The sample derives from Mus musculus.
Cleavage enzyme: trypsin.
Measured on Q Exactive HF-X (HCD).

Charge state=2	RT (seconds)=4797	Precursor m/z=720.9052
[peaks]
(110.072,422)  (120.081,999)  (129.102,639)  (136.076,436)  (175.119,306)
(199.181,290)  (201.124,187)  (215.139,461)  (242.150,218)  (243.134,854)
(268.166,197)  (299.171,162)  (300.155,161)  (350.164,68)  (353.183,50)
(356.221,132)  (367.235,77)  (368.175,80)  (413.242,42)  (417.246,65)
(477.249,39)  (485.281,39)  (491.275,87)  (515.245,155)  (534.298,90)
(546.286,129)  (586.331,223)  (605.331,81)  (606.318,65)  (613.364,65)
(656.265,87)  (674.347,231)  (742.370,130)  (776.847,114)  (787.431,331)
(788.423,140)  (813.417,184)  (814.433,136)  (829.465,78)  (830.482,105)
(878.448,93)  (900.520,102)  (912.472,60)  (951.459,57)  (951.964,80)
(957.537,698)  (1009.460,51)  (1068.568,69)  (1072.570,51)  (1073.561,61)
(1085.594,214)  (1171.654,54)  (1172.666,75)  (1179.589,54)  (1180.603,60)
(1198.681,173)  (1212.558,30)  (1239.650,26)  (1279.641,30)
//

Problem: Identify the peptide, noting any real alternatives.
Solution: LELQGLLQEELR - near certain, 99%

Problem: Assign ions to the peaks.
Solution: y1 175.119; a2 215.139; b2 243.134; int. LQG 299.171; b3 356.221; y3 417.246; y9-H2O(2+) 534.298; y4 546.286; y5 674.347; y6 787.431; y7 900.520; y8 957.537; y9-NH3 1068.568; y9 1085.594; y10 1198.681

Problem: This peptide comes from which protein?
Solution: DNA helicase MCM9 (Mcm9, Q2KHI9), residues 639 to 650.

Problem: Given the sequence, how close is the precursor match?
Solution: m/z calculated: 720.9065. Resulting error: -1.8 ppm.

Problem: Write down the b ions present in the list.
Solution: b2 and b3.

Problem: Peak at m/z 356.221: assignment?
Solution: At m/z 356.221 the ion is b3, which denotes the first 3 residues (LEL), charge 1+.